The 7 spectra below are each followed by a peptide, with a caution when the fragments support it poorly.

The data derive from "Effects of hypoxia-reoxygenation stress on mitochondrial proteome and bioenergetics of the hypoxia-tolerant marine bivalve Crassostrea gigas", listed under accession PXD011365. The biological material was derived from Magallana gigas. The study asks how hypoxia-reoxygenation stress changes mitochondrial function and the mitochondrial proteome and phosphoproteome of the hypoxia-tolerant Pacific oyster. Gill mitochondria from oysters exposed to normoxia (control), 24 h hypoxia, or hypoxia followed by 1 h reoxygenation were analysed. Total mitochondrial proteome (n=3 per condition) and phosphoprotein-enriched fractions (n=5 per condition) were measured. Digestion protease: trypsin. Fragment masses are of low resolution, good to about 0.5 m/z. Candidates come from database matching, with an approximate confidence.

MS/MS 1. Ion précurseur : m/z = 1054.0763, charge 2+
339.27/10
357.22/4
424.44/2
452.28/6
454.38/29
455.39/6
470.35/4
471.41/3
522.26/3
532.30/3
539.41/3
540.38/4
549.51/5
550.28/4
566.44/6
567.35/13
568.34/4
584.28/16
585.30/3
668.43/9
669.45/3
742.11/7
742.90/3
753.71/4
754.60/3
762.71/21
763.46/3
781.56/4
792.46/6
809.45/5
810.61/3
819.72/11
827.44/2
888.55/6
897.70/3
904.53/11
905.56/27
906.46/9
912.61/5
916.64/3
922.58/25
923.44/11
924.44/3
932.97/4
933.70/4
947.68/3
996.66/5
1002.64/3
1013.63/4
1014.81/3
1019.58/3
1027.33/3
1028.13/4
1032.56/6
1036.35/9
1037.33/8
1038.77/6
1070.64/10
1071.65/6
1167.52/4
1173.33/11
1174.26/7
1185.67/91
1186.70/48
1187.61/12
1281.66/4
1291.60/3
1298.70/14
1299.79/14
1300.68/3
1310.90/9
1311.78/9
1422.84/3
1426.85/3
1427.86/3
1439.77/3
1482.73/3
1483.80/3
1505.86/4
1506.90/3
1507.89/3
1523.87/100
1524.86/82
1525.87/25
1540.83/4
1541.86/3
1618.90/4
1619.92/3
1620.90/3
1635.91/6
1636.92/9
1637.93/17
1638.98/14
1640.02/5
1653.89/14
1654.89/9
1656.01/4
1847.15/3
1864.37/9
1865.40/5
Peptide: ELNLNPQIN[+0.9840]GTMLTIPIPK
Posterior probability: 95%
Order taken from the database: E1-L4, P16-K19
Matched peaks: 454.38 (y4), 668.43 (y6), 781.56 (y7), 912.61 (y8), 1013.63 (y9), 1070.64 (y10), 1185.67 (y11), 1298.70 (y12), 1426.85 (y13), 1523.87 (y14), 762.71 (y14(2+)), 1637.93 (y15), 819.72 (y15(2+)), 470.35 (b4), 584.28 (b5), 809.45 (b7), 922.58 (b8), 1439.77 (b13), 1540.83 (b14), 1653.89 (b15), 763.46 (y7-H2O), 996.66 (y9-NH3), 1281.66 (y12-NH3), 1505.86 (y14-H2O), 452.28 (b4-H2O), 566.44 (b5-H2O), 792.46 (b7-NH3), 904.53 (b8-H2O), 905.56 (b8-NH3), 1019.58 (b9-H2O), 1635.91 (b15-H2O), 1636.92 (b15-NH3), 339.27 (y3-H2O or b3-H2O), 567.35 (y5 or b5-NH3), 455.39 (y4+i), 585.30 (b5+i), 669.45 (y6+i), 810.61 (b7+i), 906.46 (b8-NH3+i), 923.44 (b8+i), 1014.81 (y9+i), 1071.65 (y10+i), 1186.70 (y11+i), 1299.79 (y12+i), 1427.86 (y13+i), 1524.86 (y14+i), 1541.86 (b14+i), 1638.98 (y15+i), 1654.89 (b15+i)

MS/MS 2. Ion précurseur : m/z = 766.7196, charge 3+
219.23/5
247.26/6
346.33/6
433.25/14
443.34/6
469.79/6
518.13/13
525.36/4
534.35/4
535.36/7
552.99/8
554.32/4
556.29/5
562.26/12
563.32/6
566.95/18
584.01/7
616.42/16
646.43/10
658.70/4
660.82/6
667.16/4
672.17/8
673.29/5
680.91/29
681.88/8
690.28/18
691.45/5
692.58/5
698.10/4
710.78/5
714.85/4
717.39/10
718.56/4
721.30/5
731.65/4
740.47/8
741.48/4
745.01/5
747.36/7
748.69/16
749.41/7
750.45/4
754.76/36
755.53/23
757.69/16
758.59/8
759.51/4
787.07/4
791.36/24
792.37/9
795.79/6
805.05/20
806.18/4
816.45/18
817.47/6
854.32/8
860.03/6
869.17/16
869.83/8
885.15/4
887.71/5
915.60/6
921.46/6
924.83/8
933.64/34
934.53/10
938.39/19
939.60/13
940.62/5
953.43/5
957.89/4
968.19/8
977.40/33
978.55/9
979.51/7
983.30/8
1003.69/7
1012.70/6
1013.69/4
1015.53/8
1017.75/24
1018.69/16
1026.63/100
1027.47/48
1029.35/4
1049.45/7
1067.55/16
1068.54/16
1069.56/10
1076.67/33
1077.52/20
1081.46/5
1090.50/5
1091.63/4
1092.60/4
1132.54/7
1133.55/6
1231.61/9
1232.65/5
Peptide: FVSSN[+0.9840]RLPMVVEFTQESAQK
Posterior probability: 75%
Other contenders: FVSSNR[+0.9840]LPMVVEFTQESAQK - 15%
Matched peaks for the leading candidate: 433.25 (y4), 562.26 (y5), 690.28 (y6), 791.36 (y7), 938.39 (y8), 747.36 (y13(2+)), 983.30 (y17(2+)), 1026.63 (y18(2+)), 1132.54 (b10), 566.95 (b10(2+)), 1231.61 (b11), 616.42 (b11(2+)), 680.91 (b12(2+)), 754.76 (b13(2+)), 805.05 (b14(2+)), 869.17 (b15(2+)), 933.64 (b16(2+)), 977.40 (b17(2+)), 1076.67 (b19(2+)), 1049.45 (y9-H2O), 518.13 (b5-H2O), 691.45 (y6+i), 792.37 (y7+i), 1133.55 (b10+i), 1232.65 (b11+i)

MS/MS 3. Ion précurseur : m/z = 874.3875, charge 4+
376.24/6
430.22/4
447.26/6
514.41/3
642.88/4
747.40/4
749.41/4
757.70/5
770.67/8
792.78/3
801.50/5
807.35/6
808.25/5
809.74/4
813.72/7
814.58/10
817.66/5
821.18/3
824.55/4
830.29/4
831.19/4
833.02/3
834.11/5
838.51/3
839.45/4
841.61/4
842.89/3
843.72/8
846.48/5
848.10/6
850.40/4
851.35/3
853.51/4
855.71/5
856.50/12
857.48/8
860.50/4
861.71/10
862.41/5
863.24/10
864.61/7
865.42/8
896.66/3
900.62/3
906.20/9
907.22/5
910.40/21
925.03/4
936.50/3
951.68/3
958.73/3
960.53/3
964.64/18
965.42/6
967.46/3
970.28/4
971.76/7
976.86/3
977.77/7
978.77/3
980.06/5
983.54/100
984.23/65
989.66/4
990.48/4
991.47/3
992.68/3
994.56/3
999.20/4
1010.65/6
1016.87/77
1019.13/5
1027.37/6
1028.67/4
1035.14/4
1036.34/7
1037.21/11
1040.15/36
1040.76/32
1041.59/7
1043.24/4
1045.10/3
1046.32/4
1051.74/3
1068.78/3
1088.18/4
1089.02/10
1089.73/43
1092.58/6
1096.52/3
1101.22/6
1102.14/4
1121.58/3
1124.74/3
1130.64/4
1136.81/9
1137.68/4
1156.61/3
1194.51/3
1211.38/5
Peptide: NNFAVGYEASDFTIHTNVN[+0.9840]DGAEYC[+57.0215]GSIYHK
Posterior probability: 30%
Other contenders: N[+0.9840]NFAVGYEASDFTIHTNVNDGAEYC[+57.0215]GSIYHK - 25%; NNFAVGYEASDFTIHTN[+0.9840]VNDGAEYC[+57.0215]GSIYHK - 15%; NN[+0.9840]FAVGYEASDFTIHTNVNDGAEYC[+57.0215]GSIYHK - 10%
Matched peaks for the leading candidate: 1027.37 (y8), 1156.61 (y9), 983.54 (y17(2+)), 1040.15 (y18(2+)), 910.40 (y24(3+)), 984.23 (y26(3+)), 1016.87 (y27(3+)), 1089.73 (y29(3+)), 376.24 (b3), 861.71 (y23-H2O(3+) or y23-NH3(3+)), 906.20 (y16-H2O(2+) or y16-NH3(2+))

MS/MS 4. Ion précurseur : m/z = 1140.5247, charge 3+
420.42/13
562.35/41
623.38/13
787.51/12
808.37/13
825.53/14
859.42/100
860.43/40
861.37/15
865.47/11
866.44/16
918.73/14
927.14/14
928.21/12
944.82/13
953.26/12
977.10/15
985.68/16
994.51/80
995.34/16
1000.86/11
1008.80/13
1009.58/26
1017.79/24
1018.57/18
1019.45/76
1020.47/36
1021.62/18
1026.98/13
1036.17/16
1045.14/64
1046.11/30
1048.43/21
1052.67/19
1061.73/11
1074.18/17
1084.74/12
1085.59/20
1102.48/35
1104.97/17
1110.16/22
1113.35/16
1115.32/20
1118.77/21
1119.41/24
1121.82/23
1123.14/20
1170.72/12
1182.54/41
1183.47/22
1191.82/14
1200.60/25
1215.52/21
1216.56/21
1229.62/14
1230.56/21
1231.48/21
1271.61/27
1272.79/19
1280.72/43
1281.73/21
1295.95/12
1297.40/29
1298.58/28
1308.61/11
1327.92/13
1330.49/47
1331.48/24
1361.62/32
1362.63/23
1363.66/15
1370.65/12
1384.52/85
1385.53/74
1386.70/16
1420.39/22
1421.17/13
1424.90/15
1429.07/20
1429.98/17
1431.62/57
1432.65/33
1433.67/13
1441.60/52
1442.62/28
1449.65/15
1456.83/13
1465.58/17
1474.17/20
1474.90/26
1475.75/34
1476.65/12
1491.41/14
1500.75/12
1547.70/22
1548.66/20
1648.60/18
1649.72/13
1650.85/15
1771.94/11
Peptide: AKNWASSLDELDTPIETYSDYC[+57.0215]PTVAAGTDK isolated at M+1
Posterior probability: 70%
Other contenders: AKN[+0.9840]WASSLDELDTPIETYSDYC[+57.0215]PTVAAGTDK - 20%
Matched peaks for the leading candidate: 562.35 (y6), 859.42 (y9), 1019.45 (y10), 1182.54 (y11), 1297.40 (y12), 1384.52 (y13), 1547.70 (y14), 1648.60 (y15), 994.51 (y18(2+)), 1045.14 (y19(2+)), 1424.90 (y26(2+)), 1215.52 (b11), 1330.49 (b12), 1431.62 (b13), 1061.73 (b19(2+)), 1200.60 (b21(2+)), 1280.72 (b22(2+)), 1429.07 (b25(2+)), 1110.16 (b20-H2O(2+)), 1370.65 (b24-H2O(2+)), 1102.48 (b10 or y20(2+)), 860.43 (y9+i), 1020.47 (y10+i), 1183.47 (y11+i), 1216.56 (b11+i), 1298.58 (y12+i), 1331.48 (b12+i), 1385.53 (y13+i), 1432.65 (b13+i), 1548.66 (y14+i), 1649.72 (y15+i)

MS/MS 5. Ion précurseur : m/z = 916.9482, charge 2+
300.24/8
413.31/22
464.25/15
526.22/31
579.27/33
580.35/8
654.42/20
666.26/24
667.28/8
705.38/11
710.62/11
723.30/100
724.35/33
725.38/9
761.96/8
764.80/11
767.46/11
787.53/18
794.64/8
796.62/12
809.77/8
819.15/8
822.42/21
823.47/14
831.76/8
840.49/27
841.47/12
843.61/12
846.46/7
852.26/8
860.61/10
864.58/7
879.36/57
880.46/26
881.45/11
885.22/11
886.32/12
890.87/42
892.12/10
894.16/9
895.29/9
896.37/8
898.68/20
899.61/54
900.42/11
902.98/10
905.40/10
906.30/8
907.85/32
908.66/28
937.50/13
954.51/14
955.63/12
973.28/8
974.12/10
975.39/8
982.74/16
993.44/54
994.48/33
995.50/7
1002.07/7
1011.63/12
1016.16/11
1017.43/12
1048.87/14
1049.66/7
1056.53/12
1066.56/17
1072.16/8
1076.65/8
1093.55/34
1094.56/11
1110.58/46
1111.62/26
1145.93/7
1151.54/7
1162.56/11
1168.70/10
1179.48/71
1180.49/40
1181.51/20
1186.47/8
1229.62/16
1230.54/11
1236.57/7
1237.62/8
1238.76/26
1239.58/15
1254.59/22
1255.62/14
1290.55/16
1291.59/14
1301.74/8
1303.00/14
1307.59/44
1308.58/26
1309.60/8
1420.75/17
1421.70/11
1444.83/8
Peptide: GLEIIQWNGVGSN[+0.9840]GMEK
Posterior probability: 95%
Order taken from the database: G1-E3, G14-K17
Matched peaks: 464.25 (y4), 579.27 (y5), 666.26 (y6), 723.30 (y7), 879.36 (y9), 993.44 (y10), 1179.48 (y11), 1307.59 (y12), 1420.75 (y13), 767.46 (y14(2+)), 300.24 (b3), 413.31 (b4), 526.22 (b5), 654.42 (b6), 840.49 (b7), 954.51 (b8), 1011.63 (b9), 1110.58 (b10), 1254.59 (b12), 975.39 (y10-H2O), 1290.55 (y12-NH3), 937.50 (b8-NH3), 1093.55 (b10-NH3), 1236.57 (b12-H2O), 1237.62 (b12-NH3), 822.42 (b7-H2O or y8), 907.85 (prec-H2O(2+)), 580.35 (y5+i), 667.28 (y6+i), 724.35 (y7+i), 841.47 (b7+i), 880.46 (y9+i), 994.48 (y10+i), 1094.56 (b10-NH3+i), 1111.62 (b10+i), 1180.49 (y11+i), 1255.62 (b12+i), 1291.59 (y12-NH3+i), 1308.58 (y12+i), 1421.70 (y13+i)

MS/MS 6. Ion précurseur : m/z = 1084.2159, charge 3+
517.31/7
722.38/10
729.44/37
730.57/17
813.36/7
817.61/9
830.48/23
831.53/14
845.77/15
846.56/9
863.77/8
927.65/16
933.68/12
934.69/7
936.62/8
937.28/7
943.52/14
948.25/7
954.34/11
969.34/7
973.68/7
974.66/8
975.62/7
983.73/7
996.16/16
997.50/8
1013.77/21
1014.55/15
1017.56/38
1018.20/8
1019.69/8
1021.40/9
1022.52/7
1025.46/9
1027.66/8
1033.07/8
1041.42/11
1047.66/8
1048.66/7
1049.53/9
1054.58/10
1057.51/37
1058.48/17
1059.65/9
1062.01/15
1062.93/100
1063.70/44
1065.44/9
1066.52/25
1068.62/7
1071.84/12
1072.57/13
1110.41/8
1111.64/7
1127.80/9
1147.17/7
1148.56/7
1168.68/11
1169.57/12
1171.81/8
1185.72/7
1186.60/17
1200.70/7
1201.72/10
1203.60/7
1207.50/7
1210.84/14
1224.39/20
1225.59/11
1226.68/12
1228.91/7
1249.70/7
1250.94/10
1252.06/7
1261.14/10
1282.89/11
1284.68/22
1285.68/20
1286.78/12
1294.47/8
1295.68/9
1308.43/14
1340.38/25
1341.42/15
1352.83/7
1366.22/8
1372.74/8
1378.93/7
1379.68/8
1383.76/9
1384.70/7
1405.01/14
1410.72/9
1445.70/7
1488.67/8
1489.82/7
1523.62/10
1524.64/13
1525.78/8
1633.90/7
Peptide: AELEKDYM[+15.9949]IDWITNQVVQN[+0.9840]ITPDLEKK
Posterior probability: 45%
Other contenders: AELEKDYM[+15.9949]IDWITNQVVQNITPDLEKK isolated at M+1 - 35%
Matched peaks for the leading candidate: 517.31 (y4), 729.44 (y6), 830.48 (y7), 943.52 (y8), 1186.60 (y10), 1285.68 (y11), 1071.84 (y18(2+)), 1201.72 (y20(2+)), 1405.01 (y23(2+)), 1017.56 (y25(3+)), 1224.39 (b10), 1410.72 (b11), 1523.62 (b12), 1033.07 (b17(2+)), 1488.67 (b25(2+)), 1169.57 (y10-NH3), 1207.50 (b10-NH3), 730.57 (y6+i), 831.53 (y7+i), 1286.78 (y11+i)

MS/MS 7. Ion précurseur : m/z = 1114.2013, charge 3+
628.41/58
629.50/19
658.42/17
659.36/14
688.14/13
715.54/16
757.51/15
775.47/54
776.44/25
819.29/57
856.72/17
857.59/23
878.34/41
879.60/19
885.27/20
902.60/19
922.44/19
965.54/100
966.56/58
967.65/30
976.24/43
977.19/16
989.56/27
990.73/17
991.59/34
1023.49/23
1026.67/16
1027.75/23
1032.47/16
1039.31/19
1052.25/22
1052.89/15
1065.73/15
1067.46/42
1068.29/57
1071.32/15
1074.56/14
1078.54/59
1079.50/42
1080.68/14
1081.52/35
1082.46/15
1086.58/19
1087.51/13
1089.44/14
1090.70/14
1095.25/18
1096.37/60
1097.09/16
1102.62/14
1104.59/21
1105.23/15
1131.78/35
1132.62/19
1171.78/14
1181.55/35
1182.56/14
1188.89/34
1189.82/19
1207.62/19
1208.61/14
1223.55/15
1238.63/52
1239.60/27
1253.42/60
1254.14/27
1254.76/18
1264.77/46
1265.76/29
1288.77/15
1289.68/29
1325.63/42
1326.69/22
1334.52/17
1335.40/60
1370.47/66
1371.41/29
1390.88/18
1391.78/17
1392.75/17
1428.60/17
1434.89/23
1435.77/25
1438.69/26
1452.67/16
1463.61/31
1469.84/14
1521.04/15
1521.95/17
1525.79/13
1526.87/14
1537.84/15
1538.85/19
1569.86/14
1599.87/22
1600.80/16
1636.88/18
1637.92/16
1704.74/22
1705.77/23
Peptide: VSNN[+0.9840]GEAYGWKPSPSEPFQWISYNDVLVR
Posterior probability: 65%
Other contenders: VSN[+0.9840]NGEAYGWKPSPSEPFQWISYNDVLVR - 10%
Matched peaks for the leading candidate: 715.54 (y6), 878.34 (y7), 965.54 (y8), 1078.54 (y9), 1264.77 (y10), 1392.75 (y11), 1636.88 (y13), 1067.46 (y18(2+)), 1131.78 (y19(2+)), 1253.42 (y21(2+)), 1434.89 (y24(2+)), 1463.61 (y25(2+)), 1521.04 (y26(2+)), 1081.52 (y28(3+)), 1207.62 (b11), 1704.74 (b16), 1039.31 (b19(2+)), 1188.89 (b21(2+)), 819.29 (y13(2+) or b8-NH3), 1370.47 (y23(2+) or b24(2+)), 966.56 (y8+i), 1208.61 (b11+i), 1265.76 (y10+i), 1637.92 (y13+i), 1705.77 (b16+i)